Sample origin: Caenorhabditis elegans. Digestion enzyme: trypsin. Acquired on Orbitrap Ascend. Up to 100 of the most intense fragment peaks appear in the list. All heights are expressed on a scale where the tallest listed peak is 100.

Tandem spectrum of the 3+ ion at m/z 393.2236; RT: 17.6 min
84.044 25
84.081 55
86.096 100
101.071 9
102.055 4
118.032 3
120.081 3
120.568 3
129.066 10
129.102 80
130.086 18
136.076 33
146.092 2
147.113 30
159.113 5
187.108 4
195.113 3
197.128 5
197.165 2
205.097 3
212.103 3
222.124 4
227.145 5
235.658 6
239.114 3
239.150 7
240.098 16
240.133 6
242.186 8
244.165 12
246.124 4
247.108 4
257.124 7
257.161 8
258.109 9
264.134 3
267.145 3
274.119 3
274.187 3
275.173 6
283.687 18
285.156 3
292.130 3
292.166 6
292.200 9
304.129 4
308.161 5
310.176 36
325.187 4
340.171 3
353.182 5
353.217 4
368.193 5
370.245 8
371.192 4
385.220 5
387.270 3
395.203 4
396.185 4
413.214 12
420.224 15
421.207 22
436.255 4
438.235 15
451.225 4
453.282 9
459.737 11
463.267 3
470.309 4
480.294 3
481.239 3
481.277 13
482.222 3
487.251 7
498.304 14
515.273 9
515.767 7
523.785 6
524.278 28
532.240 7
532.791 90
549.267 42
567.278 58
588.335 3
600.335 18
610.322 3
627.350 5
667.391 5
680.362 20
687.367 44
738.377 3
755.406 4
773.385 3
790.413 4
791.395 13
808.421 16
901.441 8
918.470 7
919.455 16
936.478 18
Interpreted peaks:
86.096 → L/I immonium
532.791 → y8++
129.102 → y1-H2O+
567.278 → y4+
84.081 → K-NH3 immonium
549.267 → y4-H2O+
310.176 → y2+
136.076 → Y immonium
147.113 → y1+
524.278 → y8-NH3++
84.044 → E-H2O immonium
421.207 → y3-NH3+
680.362 → y5+
130.086 → y1-NH3+
936.478 → y7+
240.098 → int. EQ-H2O
808.421 → y6+
919.455 → y7-NH3+
438.235 → y3+
420.224 → y3-H2O+
498.304 → b4+
791.395 → y6-NH3+
481.277 → b4-NH3+
459.737 → y7-H2O++
258.109 → int. EQ
101.071 → Q immonium
370.245 → b3+
242.186 → b2+
257.161 → int. KQ
257.124 → int. QQ
918.470 → y7-H2O+
523.785 → y8-H2O++
292.166 → y2-H2O+
353.182 → int. QIE-H2O
385.220 → int. KQQ
102.055 → E immonium
790.413 → y6-H2O+
470.309 → a4+
371.192 → int. QIE
353.217 → b3-NH3+
292.130 → int. QY
480.294 → b4-H2O+
264.134 → int. QY-CO
Proposed peptide: IKQQIEQYK
Confidence: 99%
Alternative assignments: none in contention
Mods: none
Elemental formula: C53H88N14O16
Calculated mass: 1176.6503 Da
Protein's organism: Caenorhabditis elegans
Measured neutral mass: 1176.649 Da
Order not shown by the fragments: none